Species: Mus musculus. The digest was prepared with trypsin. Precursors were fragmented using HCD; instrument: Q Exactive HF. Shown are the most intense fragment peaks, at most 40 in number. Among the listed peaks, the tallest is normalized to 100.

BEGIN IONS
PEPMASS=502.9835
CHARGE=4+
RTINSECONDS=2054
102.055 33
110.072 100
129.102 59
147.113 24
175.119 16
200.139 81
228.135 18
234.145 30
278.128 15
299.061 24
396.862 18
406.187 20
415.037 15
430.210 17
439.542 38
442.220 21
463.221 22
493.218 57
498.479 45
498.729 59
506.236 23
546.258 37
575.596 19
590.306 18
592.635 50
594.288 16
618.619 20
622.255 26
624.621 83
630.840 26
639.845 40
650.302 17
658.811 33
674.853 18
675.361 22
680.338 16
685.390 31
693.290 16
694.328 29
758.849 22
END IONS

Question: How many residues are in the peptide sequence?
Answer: It has 16 residues.

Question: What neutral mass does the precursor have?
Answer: Evaluating 4 × (m/z − 1.00728) gives 2007.905 Da.

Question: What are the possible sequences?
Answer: HFSTRRSWEEAESQCR - high

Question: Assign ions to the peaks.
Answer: y1 +R at 175.119, y2 +C at 278.128, y3 +Q at 406.187, y4 +S at 493.218, y5 +E at 622.255, y14^3 at 575.596, y15^3 +F at 624.621, b9^2 at 594.288, b10^2 +E at 658.811, b10^3 at 439.542, b11^2 +A at 694.328, b11^3 at 463.221, b12^2 +E at 758.849, b12^3 at 506.236, b10-NH3^2 at 650.302, prec-H2O^4 at 498.479, prec-NH3^4 at 498.729, E immonium at 102.055, H immonium at 110.072

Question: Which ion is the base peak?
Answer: m/z 110.072 is identified as H immonium, representing the immonium ion of histidine.

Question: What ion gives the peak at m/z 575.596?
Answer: That peak, m/z 575.596, is y14^3: the last 14 residues (STRRSWEEAESQCR), charge 3+.